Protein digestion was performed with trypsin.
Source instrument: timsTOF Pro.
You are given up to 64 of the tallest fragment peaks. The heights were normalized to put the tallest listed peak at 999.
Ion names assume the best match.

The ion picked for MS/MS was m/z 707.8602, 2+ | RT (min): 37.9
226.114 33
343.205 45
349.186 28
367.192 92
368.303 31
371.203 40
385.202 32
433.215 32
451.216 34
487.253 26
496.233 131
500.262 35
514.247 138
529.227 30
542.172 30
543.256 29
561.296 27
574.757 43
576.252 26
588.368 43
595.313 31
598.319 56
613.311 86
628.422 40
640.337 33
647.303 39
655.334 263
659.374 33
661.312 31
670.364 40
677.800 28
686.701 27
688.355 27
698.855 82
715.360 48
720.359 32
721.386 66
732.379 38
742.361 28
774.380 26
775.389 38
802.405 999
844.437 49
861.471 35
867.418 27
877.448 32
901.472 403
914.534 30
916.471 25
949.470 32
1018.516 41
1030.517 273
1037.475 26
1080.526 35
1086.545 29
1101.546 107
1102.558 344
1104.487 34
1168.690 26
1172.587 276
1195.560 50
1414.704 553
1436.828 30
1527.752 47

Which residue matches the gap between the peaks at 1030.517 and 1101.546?
Subtraction gives 71.029, which matches the residue mass of alanine (A) (71.037).

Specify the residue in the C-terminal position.
H (histidine).

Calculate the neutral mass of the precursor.
(m/z − 1.00728) × 2 = 1413.706 Da.

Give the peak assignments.
y5+ = 598.32, y6+ = 655.33, y7+ = 802.41, y8+ = 901.47, y9+ = 1030.52, y10+ = 1101.55, y11+ = 1172.59, b4+ = 385.20, b5+ = 514.25, b6+ = 613.31, b4-H2O+ = 367.19, b5-H2O+ = 496.23, b6-H2O+ = 595.31, b7-H2O+ = 742.36, parent-H2O++ = 698.86, parent+ = 1414.70

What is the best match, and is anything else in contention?
EIAAEVFGDIITH (99%)

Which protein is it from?
Importin N-terminal domain-containing protein (PDIGIT_LOCUS5063, A0A9W4XKM9), residues 684 to 696.

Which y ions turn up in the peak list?
y5, y6, y7, y8, y9, y10 and y11.